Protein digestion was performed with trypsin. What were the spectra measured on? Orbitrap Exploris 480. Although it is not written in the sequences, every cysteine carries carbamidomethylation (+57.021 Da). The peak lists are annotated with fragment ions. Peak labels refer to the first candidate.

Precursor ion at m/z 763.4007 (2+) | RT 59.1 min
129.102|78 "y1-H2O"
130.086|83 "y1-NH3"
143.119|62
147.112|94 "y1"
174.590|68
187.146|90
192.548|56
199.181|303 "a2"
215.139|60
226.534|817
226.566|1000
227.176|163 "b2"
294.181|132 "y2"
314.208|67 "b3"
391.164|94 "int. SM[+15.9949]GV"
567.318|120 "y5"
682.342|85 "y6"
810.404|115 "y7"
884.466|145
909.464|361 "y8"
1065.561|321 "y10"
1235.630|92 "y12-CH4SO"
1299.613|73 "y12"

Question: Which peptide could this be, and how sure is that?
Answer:
1) LLSM[+15.9949]GVVQDSSVFK, confident

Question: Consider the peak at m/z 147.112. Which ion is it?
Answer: You are looking at y1 at m/z 147.112, which corresponds to the last residue (K), charge 1+.

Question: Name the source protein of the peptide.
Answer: Septin-type G domain-containing protein (FOMPIDRAFT_1022136, S8FS06, Fomitopsis schrenkii), residues 337 to 350.